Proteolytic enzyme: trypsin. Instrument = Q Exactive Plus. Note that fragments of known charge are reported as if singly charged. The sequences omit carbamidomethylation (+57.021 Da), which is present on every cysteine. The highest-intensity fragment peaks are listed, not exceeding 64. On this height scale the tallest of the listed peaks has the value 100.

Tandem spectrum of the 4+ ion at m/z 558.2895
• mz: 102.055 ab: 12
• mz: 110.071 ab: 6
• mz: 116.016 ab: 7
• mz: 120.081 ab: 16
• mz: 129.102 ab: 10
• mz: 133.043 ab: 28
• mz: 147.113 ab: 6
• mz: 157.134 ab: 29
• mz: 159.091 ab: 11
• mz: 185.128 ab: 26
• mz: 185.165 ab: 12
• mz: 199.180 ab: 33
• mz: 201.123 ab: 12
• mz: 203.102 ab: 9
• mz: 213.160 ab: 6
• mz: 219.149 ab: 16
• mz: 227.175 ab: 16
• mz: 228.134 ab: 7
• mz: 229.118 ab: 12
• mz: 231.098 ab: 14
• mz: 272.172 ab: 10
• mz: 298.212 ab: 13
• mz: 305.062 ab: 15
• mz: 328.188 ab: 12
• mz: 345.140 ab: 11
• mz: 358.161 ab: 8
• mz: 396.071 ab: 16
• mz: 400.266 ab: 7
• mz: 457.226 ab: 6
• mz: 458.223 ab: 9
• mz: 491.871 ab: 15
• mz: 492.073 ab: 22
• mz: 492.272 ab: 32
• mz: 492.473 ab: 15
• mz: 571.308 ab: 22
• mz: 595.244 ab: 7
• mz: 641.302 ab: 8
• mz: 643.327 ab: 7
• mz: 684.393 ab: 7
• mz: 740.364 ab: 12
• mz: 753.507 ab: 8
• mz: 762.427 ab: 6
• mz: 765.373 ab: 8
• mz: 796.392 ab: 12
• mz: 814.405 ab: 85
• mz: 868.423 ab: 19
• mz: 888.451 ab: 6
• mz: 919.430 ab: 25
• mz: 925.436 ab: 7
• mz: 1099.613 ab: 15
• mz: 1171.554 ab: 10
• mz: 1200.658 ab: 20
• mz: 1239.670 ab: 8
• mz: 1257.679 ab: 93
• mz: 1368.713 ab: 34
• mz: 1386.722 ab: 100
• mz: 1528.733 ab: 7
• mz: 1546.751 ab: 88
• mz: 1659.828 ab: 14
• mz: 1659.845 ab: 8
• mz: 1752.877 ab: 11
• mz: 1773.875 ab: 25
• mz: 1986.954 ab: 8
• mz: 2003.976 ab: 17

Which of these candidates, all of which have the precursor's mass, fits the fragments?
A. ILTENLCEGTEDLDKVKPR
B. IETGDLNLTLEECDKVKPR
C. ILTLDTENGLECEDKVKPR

Choose A, ILTENLCEGTEDLDKVKPR.

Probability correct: 0.99
Fragment annotation:
ion	m/z
imm(E)	102.055
imm(C(cam))	133.043
a2	199.180
internal-DL-CO	201.123
internal-TE-CO	203.102
b2	227.175
internal-NL	228.134
internal-DL	229.118
internal-TE	231.098
y2	272.172
internal-TEN	345.140
internal-EDL	358.161
y3	400.266
internal-LTEN	458.223
b5	571.308
b6	684.393
y13-NH3²⁺	765.373
y9	1099.613
y10	1200.658
y11-H2O	1239.670
y11	1257.679
y12-H2O	1368.713
y12	1386.722
y13-H2O	1528.733
y13	1546.751
y14	1659.845
y15	1773.875
y17-NH3	1986.954
y17	2003.976